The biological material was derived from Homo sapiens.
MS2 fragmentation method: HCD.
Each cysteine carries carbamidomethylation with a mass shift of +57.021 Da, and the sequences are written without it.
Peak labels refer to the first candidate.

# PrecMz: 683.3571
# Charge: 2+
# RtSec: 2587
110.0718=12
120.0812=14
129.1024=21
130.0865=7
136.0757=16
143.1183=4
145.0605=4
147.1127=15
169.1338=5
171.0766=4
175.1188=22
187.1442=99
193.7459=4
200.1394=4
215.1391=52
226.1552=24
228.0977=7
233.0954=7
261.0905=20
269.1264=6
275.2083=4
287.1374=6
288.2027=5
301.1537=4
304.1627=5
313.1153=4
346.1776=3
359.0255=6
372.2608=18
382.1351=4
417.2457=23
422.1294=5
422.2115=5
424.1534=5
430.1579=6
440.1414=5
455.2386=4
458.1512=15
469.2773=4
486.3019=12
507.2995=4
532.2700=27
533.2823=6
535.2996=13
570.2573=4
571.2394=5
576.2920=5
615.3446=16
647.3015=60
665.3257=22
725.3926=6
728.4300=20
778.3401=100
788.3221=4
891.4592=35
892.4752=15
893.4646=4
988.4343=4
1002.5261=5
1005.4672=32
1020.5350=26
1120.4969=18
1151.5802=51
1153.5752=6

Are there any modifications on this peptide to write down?
No, nothing to report.

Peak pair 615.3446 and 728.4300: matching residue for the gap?
Subtraction gives 113.0854, which matches the residue mass of leucine or isoleucine (L/I) (113.0841).

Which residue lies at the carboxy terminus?
Residue: lysine (K).

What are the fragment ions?
129.1024 (y1-H2O+), 130.0865 (y1-NH3+), 136.0757 (imm. Y), 147.1127 (y1+), 187.1442 (a2+), 215.1391 (b2+), 275.2083 (y2+), 346.1776 (b3+), 372.2608 (y3+), 424.1534 (int. MEY), 469.2773 (y4-NH3+), 486.3019 (y4+), 576.2920 (y9++), 615.3446 (y5+), 728.4300 (y6+), 1002.5261 (y8-H2O+), 1020.5350 (y8+), 1151.5802 (y9+)

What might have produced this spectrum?
TLMEYLENPKK (very high)

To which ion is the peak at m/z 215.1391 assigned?
m/z 215.1391, ion b2+, the first 2 residues (TL), charge 1+.

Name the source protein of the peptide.
Cytochrome c (CYCS, P99999), residues 64 to 74.

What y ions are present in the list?
y1, y2, y3, y4, y5, y6, y8 and y9.

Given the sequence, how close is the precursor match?
m/z (calc) = 683.3578; error = -1.0 ppm.